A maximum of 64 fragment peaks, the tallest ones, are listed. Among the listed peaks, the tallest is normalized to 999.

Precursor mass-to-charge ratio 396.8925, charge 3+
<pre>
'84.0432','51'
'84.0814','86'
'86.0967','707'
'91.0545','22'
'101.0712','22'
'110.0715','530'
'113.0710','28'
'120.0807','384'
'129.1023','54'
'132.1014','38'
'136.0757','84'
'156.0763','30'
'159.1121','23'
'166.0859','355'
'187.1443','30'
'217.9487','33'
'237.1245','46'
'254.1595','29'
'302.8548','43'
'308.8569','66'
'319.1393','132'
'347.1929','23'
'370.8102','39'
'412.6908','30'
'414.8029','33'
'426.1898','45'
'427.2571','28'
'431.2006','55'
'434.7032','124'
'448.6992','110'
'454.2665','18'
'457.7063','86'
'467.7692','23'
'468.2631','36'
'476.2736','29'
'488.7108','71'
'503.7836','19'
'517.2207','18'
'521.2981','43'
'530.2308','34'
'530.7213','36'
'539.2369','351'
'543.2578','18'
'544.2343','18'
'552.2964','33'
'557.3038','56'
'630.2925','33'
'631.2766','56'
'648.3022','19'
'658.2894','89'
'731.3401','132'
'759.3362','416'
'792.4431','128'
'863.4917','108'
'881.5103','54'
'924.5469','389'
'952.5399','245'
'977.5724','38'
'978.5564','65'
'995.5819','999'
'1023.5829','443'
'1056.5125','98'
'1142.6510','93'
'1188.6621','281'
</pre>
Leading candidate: RQRQPKSAAF
Match probability: 90%
Not ruled out: none found
PTMs: none
Formula: C51H85N19O14
Calculated monoisotopic mass: 1187.6523 Da
Explained intensity: 45%
Cleavages seen: 3 of 9
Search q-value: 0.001
Source protein: Beta-glucuronidase (GUSB, P08236)
Protein's organism: Homo sapiens
Measured neutral mass: 1187.656 Da
Assigned peaks: a(9)+ 995.5819 | b(9)+ 1023.5829 | a(8)+ 924.5469 | Imm-F 120.0807 | y(1)+ 166.0859 | p+ 1188.6621 | b(8)+ 952.5399 | b(7)-H2O+ 863.4917 | Imm-K-NH3 84.0814 | b(7)+ 881.5103 | Imm-Q-NH3 84.0432 | y(2)+ 237.1245 | b(8)-NH3++ 468.2631 | b(4)-NH3+ 552.2964 | b(8)-H2O++ 467.7692 | Imm-Q 101.0712 | b(9)-NH3++ 503.7836

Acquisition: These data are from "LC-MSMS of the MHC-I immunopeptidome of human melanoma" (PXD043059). Sample species: Homo sapiens. The samples were not digested with a protease. Instrument | orbitrap.